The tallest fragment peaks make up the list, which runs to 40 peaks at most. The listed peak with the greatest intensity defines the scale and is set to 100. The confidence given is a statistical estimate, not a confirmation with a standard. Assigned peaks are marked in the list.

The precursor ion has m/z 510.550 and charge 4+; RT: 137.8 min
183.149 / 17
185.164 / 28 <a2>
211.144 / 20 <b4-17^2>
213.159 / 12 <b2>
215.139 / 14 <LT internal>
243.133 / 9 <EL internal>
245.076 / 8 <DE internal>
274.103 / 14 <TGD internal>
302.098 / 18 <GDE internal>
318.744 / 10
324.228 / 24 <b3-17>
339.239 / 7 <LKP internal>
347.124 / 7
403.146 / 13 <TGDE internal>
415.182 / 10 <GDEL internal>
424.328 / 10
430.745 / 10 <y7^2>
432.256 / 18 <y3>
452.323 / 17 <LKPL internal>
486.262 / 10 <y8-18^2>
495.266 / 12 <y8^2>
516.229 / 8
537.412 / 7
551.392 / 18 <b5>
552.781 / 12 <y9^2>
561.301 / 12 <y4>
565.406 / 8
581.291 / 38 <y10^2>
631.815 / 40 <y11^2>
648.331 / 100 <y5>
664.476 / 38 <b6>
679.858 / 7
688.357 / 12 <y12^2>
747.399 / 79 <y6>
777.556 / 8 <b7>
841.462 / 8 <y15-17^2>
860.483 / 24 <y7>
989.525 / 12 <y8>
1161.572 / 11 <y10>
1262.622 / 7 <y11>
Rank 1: VLKPLLLTGDELVSEKER (high, 99%)
PTMs: none | Formula: C91H159N23O29 | Monoisotopic mass: 2038.1674 Da | Matched intensity: 90% | Bonds covered: 12 of 17 | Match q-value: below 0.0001

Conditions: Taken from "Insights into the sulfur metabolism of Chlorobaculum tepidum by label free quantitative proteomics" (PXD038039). The sample originates from Chlorobaculum tepidum TLS. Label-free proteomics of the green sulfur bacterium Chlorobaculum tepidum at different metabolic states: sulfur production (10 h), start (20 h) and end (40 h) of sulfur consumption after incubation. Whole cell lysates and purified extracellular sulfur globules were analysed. Sample conditions: material: whole cell lysate; time: 20 hours post incubation. Cleavage enzyme: trypsin. Spectra were acquired by HCD fragmentation.